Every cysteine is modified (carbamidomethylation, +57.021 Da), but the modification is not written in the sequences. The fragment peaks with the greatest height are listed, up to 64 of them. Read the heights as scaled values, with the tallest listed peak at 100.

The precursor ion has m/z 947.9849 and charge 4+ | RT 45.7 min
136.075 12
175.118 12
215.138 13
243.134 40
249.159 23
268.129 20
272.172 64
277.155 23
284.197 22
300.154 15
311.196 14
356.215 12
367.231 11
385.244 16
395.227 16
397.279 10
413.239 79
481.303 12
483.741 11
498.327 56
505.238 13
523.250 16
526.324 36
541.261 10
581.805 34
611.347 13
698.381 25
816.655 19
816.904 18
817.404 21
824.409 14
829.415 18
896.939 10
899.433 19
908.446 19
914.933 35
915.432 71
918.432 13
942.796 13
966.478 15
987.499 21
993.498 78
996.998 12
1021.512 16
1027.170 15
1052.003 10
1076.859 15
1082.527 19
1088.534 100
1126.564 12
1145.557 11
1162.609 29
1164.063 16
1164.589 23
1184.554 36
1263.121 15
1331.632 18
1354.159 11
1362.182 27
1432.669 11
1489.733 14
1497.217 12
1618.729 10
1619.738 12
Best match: LELGLPSTPGTPTPTPHTSLGSPVSSDPVHMSPLEPR (confidence 0.90)
PTMs: none
Chemical formula: C166H266N44O55S
Monoisotopic mass: 3787.9091 Da
Mass error: +0.4 ppm
Explained intensity: 60%
Bonds covered: 17 of 36
Taxon: Homo sapiens
Ions assigned: y1+ (175.118); y2+ (272.172); y5+ (611.347); y6+ (698.381); y7+ (829.415); y8+ (966.478); y8++ (483.741); y10+ (1162.609); y10++ (581.805); y15++ (824.409); y22++ (1164.063); y24++ (1263.121); y26++ (1362.182); y26+++ (908.446); y29++ (1489.733); y29+++ (993.498); y30+++ (1027.170); y32+++ (1088.534); b2+ (243.134); b3+ (356.215); b4+ (413.239); b5+ (526.324); b30+++ (987.499); y10-NH3+ (1145.557); y28-NH3++ (1432.669); b4-H2O+ (395.227); a2+ (215.138); a4+ (385.244); a5+ (498.327); internal-LGL (284.197); internal-ELG (300.154); internal-PSTPGT (541.261)

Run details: This one is from Homo sapiens. The technique used to fragment the peptides was HCD.